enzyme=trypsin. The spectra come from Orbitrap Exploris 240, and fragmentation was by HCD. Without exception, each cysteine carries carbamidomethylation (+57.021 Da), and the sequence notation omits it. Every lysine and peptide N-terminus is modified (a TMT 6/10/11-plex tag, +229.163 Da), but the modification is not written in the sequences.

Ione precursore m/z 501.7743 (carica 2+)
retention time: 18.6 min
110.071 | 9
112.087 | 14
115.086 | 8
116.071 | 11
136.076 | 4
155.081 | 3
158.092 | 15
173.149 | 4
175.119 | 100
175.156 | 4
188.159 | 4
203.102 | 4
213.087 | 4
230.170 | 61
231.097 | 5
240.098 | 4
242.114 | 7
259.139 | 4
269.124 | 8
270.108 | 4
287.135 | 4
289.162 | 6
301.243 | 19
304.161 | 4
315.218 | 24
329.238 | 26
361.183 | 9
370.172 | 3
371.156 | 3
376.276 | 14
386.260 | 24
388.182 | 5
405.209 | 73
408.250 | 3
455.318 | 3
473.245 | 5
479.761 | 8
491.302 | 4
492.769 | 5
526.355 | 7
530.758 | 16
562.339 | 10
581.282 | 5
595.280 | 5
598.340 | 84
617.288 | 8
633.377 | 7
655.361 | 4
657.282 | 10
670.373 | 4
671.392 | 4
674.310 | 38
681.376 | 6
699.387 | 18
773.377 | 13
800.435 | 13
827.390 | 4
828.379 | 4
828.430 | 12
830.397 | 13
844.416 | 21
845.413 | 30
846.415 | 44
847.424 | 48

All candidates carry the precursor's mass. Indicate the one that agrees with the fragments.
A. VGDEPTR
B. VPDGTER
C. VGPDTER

VGPDTER, listed as C. Count the b and y ions that match: 6 for A, 8 for B and 10 for C.

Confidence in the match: very likely
Annotation: 175.12 [y1], 304.16 [y2], 405.21 [y3], 617.29 [y5], 674.31 [y6], 329.24 [b1], 386.26 [b2], 598.34 [b4], 699.39 [b5], 828.43 [b6], 158.09 [y1-NH3], 287.14 [y2-NH3], 388.18 [y3-NH3], 657.28 [y6-NH3], 681.38 [b5-H2O], 301.24 [a1], 455.32 [a3], 671.39 [a5], 800.44 [a6], 492.77 [precursor-H2O++], 155.08 [int(GP)], 203.10 [int(TE-CO)], 213.09 [int(PD)], 231.10 [int(TE)], 270.11 [int(GPD)], 371.16 [int(GPDT)], 112.09 [immonium R-NH3], 230.17 [whole tag]